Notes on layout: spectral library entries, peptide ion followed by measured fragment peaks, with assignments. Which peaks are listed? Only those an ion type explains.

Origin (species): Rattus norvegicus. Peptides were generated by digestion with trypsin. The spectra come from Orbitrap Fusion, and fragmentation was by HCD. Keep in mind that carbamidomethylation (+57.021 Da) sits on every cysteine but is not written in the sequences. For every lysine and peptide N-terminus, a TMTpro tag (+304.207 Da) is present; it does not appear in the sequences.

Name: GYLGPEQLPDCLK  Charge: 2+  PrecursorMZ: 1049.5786
  227.103,41 "int PE"
  284.124,57 "int GPE"
  305.214,224 "tag ion"
  334.241,37 "a1+"
  355.161,118 "int PEQ"
  362.236,463 "b1+"
  373.118,50 "int PDC"
  412.183,86 "int GPEQ"
  451.320,707 "y1+"
  486.202,53 "int LPDC"
  497.304,377 "a2+"
  525.299,786 "b2+"
  564.404,147 "y2+"
  610.388,223 "a3+"
  638.383,596 "b3+"
  695.404,469 "b4+"
  724.434,425 "y3+"
  839.460,57 "y4+"
  893.504,42 "a6+"
  918.503,42 "y5-H2O+"
  921.499,169 "b6+"
  936.514,999 "y5+"
  1134.646,73 "a8+"
  1135.650,90 "a8+ iso1"
  1162.641,189 "b8+"
  1163.644,258 "b8+ iso1"
  1177.655,32 "y7+"
  1403.755,40 "y9+"
  1460.766,34 "y10+"
ID confidence: 0.99